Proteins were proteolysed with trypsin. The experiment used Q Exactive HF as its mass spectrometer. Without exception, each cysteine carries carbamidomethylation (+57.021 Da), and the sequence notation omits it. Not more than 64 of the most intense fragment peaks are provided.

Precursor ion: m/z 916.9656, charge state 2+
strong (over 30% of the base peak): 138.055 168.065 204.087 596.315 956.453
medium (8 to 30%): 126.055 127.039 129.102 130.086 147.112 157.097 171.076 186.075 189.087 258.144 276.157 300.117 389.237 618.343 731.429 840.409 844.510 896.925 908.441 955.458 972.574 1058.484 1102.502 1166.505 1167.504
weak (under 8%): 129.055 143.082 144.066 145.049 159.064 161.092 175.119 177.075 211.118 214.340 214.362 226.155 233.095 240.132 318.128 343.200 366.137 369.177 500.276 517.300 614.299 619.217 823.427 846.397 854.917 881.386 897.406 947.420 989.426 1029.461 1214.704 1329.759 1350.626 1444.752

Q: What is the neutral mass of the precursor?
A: The m/z less the proton mass (1.00728), all multiplied by 2, is 1831.917 Da.

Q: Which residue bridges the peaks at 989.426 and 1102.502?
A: The gap amounts to 113.076; the matching residue is leucine or isoleucine (L/I) at residue mass 113.084.

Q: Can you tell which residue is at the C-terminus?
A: Lysine, i.e. K.

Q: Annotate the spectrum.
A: 147.112 y1, 276.157 y2, 389.237 y3, 517.300 y4, 618.343 y5, 731.429 y6, 844.510 y7, 972.574 y8, 1214.704 y10, 1329.759 y11, 1444.752 y12, 189.087 b2, 318.128 b3, 619.217 b6, 989.426 b9, 1102.502 b10, 129.102 y1-H2O, 130.086 y1-NH3, 258.144 y2-H2O, 500.276 y4-NH3, 171.076 b2-H2O, 300.117 b3-H2O, 161.092 a2, 908.441 p-NH3(2+), 343.200 int(LTQ)

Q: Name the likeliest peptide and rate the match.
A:
1. STEADDNKQLLTQLEK, probability 99%

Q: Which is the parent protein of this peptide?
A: Apple domain-containing protein (DPMN_079642, A0A9D4BQ93), residues 61 to 76; the same sequence is also encoded elsewhere (other genes: 1).

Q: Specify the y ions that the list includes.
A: y1, y2, y3, y4, y5, y6, y7, y8, y10, y11 and y12.

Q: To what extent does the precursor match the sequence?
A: From the calculated m/z, 916.9654, an error of +0.2 ppm follows.